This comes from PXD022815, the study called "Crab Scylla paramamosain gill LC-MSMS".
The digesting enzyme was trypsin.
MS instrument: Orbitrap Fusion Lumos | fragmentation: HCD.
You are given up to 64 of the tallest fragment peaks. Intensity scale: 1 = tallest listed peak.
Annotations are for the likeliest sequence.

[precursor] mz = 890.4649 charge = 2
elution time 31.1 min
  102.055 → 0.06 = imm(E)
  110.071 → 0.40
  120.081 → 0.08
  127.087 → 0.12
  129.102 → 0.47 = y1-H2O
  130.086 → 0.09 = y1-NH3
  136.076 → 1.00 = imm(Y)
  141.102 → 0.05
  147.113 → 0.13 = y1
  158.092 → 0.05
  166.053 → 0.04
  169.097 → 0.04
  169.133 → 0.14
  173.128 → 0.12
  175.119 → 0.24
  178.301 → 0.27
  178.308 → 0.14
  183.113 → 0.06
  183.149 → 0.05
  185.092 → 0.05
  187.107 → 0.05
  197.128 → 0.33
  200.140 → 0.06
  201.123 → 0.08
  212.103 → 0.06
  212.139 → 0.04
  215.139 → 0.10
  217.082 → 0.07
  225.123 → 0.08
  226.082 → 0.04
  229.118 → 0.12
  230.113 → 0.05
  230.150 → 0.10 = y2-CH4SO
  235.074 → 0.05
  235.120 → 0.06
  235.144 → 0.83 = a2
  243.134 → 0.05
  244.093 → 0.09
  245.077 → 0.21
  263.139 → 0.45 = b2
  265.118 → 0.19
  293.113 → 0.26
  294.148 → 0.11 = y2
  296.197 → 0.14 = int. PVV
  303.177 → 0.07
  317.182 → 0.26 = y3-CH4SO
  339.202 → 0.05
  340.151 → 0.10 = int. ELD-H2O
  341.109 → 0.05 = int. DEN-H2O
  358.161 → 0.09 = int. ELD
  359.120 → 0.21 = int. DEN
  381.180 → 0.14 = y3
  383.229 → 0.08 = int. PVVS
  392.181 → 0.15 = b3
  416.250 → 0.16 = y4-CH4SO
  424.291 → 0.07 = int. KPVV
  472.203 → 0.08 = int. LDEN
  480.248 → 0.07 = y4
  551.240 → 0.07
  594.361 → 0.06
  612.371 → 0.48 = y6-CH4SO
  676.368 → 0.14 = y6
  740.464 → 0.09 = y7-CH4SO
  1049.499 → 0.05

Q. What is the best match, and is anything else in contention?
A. VYELDENLKPVVSM[Oxidation]K, probability 99%

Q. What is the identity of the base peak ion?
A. Identity of m/z 136.076: imm(Y) - the immonium ion of tyrosine.

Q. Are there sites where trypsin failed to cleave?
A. No missed cleavages.

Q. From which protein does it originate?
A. Phosphoglycerate mutase (O3P69_017993, A0AAW0TIS7), residues 278 to 292.